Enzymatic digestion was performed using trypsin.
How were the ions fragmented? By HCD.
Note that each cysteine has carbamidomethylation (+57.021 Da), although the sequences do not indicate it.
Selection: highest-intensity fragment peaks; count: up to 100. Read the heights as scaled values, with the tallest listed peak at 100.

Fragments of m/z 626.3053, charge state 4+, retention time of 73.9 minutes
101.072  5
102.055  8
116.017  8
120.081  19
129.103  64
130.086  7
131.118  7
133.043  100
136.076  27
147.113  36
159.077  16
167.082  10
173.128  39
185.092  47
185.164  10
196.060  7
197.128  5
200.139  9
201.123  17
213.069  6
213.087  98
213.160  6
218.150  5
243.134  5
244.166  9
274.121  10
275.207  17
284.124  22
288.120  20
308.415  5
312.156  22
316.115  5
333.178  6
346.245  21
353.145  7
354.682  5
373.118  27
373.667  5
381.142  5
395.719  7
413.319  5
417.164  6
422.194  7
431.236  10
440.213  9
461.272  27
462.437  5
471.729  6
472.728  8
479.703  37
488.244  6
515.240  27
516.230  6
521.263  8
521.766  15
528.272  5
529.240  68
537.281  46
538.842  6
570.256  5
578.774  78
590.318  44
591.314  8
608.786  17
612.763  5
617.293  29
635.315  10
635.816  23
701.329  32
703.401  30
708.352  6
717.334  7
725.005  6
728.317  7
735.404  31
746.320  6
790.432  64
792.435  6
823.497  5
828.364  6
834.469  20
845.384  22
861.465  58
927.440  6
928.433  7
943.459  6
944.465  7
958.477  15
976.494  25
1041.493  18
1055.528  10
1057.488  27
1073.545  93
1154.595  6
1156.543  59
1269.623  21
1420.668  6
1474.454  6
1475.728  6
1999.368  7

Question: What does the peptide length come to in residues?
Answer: Peptide length = 22 residues.

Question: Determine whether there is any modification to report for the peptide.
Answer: No, none.

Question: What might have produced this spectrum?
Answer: DPVQCSRDVVICPDASLEDAKK
Estimated confidence: 98%

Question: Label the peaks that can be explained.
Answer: {"y(1)": 147.113, "y(2)": 275.207, "y(3)": 346.245, "y(4)": 461.272, "y(5)": 590.318, "y(6)": 703.401, "y(7)": 790.432, "y(7)++": 395.719, "y(8)": 861.465, "y(8)++": 431.236, "y(9)": 976.494, "y(10)": 1073.545, "y(10)++": 537.281, "y(11)++": 617.293, "b(2)": 213.087, "b(3)": 312.156, "b(4)": 440.213, "b(7)++": 422.194, "b(8)++": 479.703, "b(9)++": 529.240, "b(10)": 1156.543, "b(10)++": 578.774, "b(11)": 1269.623, "b(11)++": 635.315, "y(1)-H2O": 129.103, "y(1)-NH3": 130.086, "y(9)-H2O": 958.477, "y(10)-H2O": 1055.528, "y(10)-H2O++": 528.272, "y(11)-NH3++": 608.786, "y(17)-NH3++": 943.459, "b(10)-NH3++": 570.256, "a(2)": 185.092, "internal AS": 159.077, "internal SL-CO": 173.128, "internal VI-CO": 185.164, "internal PV": 197.128, "internal AK": 200.139, "internal SL": 201.123, "internal VI": 213.160, "internal LE": 243.134, "internal IC": 274.121, "internal PDA": 284.124, "internal EDA": 316.115, "internal CPD": 373.118, "imm. Q": 101.072, "imm. E": 102.055, "imm. C(cam)": 133.043}

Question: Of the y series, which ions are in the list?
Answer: y1, y2, y3, y4, y5, y6, y7, y8, y9, y10 and y11.

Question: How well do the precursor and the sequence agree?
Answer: The calculated m/z is 626.3045, so the error is +1.2 ppm.